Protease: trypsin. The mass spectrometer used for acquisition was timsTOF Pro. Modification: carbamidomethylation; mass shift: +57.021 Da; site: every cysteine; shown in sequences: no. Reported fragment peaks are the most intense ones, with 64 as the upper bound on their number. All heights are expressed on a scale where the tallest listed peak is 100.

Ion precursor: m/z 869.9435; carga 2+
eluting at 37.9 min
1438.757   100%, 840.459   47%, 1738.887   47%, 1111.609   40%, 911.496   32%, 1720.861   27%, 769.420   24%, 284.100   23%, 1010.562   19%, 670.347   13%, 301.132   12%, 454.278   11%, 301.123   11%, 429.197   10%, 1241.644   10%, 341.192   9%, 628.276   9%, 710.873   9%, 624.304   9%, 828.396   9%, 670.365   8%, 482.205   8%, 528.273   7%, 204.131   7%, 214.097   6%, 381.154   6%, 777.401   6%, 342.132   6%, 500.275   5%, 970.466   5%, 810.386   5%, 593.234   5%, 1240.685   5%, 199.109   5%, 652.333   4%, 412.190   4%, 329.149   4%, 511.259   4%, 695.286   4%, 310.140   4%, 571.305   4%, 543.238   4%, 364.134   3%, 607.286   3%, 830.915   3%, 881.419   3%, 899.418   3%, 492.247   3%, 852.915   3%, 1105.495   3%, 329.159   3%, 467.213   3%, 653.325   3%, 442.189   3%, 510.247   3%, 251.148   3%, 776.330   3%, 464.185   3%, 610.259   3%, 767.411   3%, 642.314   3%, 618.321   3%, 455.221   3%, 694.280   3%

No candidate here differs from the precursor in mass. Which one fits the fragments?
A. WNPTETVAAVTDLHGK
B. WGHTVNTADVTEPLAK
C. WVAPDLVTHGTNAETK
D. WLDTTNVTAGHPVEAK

The answer is WNPTETVAAVTDLHGK, option A. The b and y ions that match come to 15 for A, 0 for B, 0 for C and 0 for D.

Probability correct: 99%
Assignments: 1438.757 is y14; 840.459 is y8; 1738.887 is prec; 1111.609 is y11; 911.496 is y9; 769.420 is y7; 284.100 is b2-NH3; 1010.562 is y10; 670.347 is y6; 301.132 is b2; 454.278 is y4; 429.197 is PTET internal; 341.192 is y3; 628.276 is b5; 710.873 is y14-H2O++; 828.396 is b7; 482.205 is b4-NH3; 204.131 is y2; 381.154 is b3-NH3; 970.466 is b9; 810.386 is b7-H2O; 199.109 is PT internal; 652.333 is y6-H2O; 881.419 is b8-H2O; 899.418 is b8; 653.325 is y6-NH3; 251.148 is LH internal; 610.259 is b5-H2O